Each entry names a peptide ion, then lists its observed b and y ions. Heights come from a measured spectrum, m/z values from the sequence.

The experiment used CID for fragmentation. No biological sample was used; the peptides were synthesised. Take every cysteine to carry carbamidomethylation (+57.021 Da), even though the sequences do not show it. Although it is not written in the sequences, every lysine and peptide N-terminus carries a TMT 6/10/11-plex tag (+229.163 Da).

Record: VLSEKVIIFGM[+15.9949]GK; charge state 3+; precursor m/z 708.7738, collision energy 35
433.2972,22 = y2 / 508.3312,33 = b5^2+
557.8654,100 = b6^2+ / 614.4075,100 = b7^2+
637.3541,22 = y4 / 658.3973,11 = b4
670.9495,89 = b8^2+ / 744.4837,89 = b9^2+
772.9944,33 = b10^2+ / 784.4225,33 = y5
841.9994,11 = y11^2+ / 846.5121,11 = b11^2+
897.5065,22 = y6 / 898.5414,33 = y12^2+

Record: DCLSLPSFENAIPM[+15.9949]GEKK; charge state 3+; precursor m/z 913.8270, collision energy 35
345.1971,7 = b1 / 367.2704,7 = y2^2+
376.2757,7 = y1 / 460.3025,4 = y4^2+
505.2278,4 = b2 / 582.3466,46 = y6^2+
618.3119,11 = b3 / 638.8886,7 = y7^2+
705.3439,21 = b4 / 731.4286,14 = y9^2+
733.5336,14 = y2 / 818.4280,100 = b5
862.5762,7 = y3 / 869.4841,7 = y11^2+
919.5977,7 = y4 / 961.5265,14 = y13^2+
1002.5128,11 = b7 / 1061.5846,4 = y15^2+
1149.5812,7 = b8 / 1163.6858,93 = y6
1182.6027,4 = b17^2+ / 1198.1420,7 = y17^2+
1278.6238,11 = b9 / 1392.6666,4 = b10
1463.7039,18 = b11 / 1576.7878,25 = b12

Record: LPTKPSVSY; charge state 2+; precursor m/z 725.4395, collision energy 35
343.2543,36 = b1 / 449.8099,14 = b4^2+
541.3547,14 = b3 / 552.2664,6 = y5
554.3160,4 = y8^2+ / 591.3865,23 = b7^2+
634.9026,20 = b8^2+ / 898.6126,8 = b4
909.5243,4 = y6 / 1010.5720,2 = y7
1107.6248,100 = y8

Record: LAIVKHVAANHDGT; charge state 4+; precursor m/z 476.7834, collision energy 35
374.2584,100 = b6^3+ / 392.6828,5 = y8^2+
407.2812,72 = b7^3+ / 414.2914,5 = b2
426.8966,2 = y10^3+ / 429.1729,4 = y4
430.9602,23 = b8^3+ / 454.6393,6 = b9^3+
461.2123,95 = y9^2+ / 492.3545,50 = b5^2+
492.6536,60 = b10^3+ / 527.3754,7 = b3
538.3399,38 = b11^3+ / 543.2158,2 = y5
560.8840,85 = b6^2+ / 576.6822,21 = b12^3+
595.6894,3 = b13^3+ / 610.4182,3 = b7^2+
614.2529,9 = y6 / 626.4438,2 = b4
639.8412,2 = y10^2+ / 645.9368,1 = b8^2+
681.4553,2 = b9^2+ / 685.2900,38 = y7
738.4767,11 = b10^2+ / 784.3584,7 = y8

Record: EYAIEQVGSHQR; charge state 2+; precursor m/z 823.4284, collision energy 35
303.1775,4 = y2 / 359.2128,59 = b1
406.2121,2 = y7^2+ / 440.2365,10 = y3
522.2761,63 = b2 / 527.2685,12 = y4
562.7940,3 = y10^2+ / 584.2899,55 = y5
593.3132,100 = b3 / 644.3256,6 = y11^2+
672.3433,15 = b10^2+ / 683.3583,33 = y6
706.3973,81 = b4 / 736.3726,45 = b11^2+
811.4169,57 = y7 / 835.4399,59 = b5
940.4595,92 = y8 / 963.4985,66 = b6
1053.5436,56 = y9 / 1062.5669,56 = b7
1119.5884,25 = b8 / 1124.5807,66 = y10
1206.6204,19 = b9 / 1287.6440,83 = y11
1343.6793,11 = b10 / 1471.7379,23 = b11

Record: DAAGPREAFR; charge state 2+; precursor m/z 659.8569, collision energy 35
345.1971,11 = b1 / 388.2141,2 = y6^2+
393.2245,8 = y3 / 399.2270,1 = b6^2+
416.2343,2 = b2 / 452.2434,1 = y8^2+
487.2714,3 = b3 / 487.7620,100 = y9^2+
499.2668,1 = b8^2+ / 522.2671,3 = y4
544.2928,4 = b4 / 572.8011,7 = b9^2+
641.3456,14 = b5 / 775.4210,1 = y6
797.4467,3 = b6 / 832.4424,2 = y7
903.4796,1 = y8 / 926.4893,7 = b7
974.5167,9 = y9 / 1144.5948,7 = b9

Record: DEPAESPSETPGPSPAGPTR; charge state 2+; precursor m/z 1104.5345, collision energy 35
345.1971,27 = b1 / 373.2194,1 = y3
430.2408,5 = y4 / 474.2397,59 = b2
501.2780,1 = y5 / 571.2925,9 = b3
598.3307,13 = y6 / 642.3297,22 = b4
685.3628,2 = y7 / 771.3722,69 = b5
782.4155,11 = y8 / 783.8734,3 = y16^2+
839.4370,13 = y9 / 858.4042,47 = b6
867.9183,3 = y18^2+ / 936.4897,100 = y10
955.4570,2 = b7 / 1037.5375,60 = y11
1042.4890,6 = b8 / 1166.5801,7 = y12
1171.5316,45 = b9 / 1253.6121,11 = y13
1272.5793,39 = b10 / 1350.6648,84 = y14
1369.6321,2 = b11 / 1426.6536,6 = b12
1437.6969,79 = y15 / 1566.7395,12 = y16
1610.7383,7 = b14 / 1637.7766,5 = y17
1734.8293,81 = y18 / 1778.8282,4 = b16
1835.8496,2 = b17 / 1863.8719,18 = y19

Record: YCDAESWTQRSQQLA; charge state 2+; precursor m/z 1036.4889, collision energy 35
393.2336,9 = b1 / 553.2642,8 = b2
667.3284,7 = y11^2+ / 668.2911,100 = b3
702.3893,6 = y6 / 739.3282,10 = b4
763.8484,12 = b10^2+ / 807.3644,3 = b11^2+
830.4479,6 = y7 / 840.3757,9 = y14^2+
868.3708,36 = b5 / 871.3937,19 = b12^2+
931.4955,16 = y8 / 935.4230,79 = b13^2+
955.4029,15 = b6 / 991.9650,33 = b14^2+
1117.5748,11 = y9 / 1141.4822,10 = b7
1204.6069,37 = y10 / 1242.5299,8 = b8
1333.6495,10 = y11 / 1370.5884,6 = b9
1404.6866,79 = y12 / 1519.7135,6 = y13
1526.6896,2 = b10 / 1613.7216,1 = b11
1679.7443,11 = y14 / 1741.7802,2 = b12

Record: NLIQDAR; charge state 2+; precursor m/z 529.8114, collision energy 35
175.1190,3 = y1 / 246.1561,59 = y2
344.2131,3 = b1 / 457.2972,3 = b2
570.3813,6 = b3 / 602.3256,1 = y5
698.4398,3 = b4 / 715.4097,2 = y6
813.4668,100 = b5 / 884.5039,3 = b6